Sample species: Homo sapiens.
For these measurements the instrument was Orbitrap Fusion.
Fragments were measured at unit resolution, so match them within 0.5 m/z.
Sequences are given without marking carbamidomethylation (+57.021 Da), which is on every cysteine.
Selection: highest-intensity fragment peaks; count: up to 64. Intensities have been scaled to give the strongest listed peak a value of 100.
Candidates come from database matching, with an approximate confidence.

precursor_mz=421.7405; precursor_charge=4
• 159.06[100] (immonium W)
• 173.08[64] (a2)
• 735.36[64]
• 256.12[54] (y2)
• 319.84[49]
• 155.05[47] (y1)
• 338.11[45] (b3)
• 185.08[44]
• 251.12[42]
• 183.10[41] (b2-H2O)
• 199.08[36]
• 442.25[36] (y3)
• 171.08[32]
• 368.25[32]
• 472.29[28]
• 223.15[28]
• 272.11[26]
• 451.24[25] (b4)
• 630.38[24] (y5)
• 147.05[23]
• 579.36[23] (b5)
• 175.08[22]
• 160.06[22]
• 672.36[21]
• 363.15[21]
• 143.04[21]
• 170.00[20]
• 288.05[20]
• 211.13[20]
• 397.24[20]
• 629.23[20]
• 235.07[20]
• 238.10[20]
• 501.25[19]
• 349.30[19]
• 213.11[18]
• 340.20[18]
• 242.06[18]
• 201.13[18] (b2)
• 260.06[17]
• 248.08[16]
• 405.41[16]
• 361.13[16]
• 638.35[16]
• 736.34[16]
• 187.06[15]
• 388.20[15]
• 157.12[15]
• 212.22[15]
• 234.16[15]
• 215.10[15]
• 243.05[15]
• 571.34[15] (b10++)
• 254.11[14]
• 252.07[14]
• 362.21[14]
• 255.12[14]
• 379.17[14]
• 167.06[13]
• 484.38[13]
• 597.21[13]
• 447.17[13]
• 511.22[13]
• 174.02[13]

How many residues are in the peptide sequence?
14 residues.

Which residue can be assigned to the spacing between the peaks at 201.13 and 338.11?
Difference 136.98, in line with histidine (H) (residue mass 137.06).

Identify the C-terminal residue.
K = lysine.

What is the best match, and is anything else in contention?
SLHLQK(+8.01)PLESTWTK(+8.01)
Match probability: 99%
Alternatives: none

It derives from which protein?
U3 small nucleolar RNA-associated protein 25 homolog (UTP25, Q68CQ4), residues 246 to 259.

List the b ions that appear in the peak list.
b2, b3, b4, b5 and b10.

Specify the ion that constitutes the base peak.
The peak at m/z 159.06 is the ion immonium W, which here means the immonium ion of tryptophan.

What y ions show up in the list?
y1, y2, y3 and y5.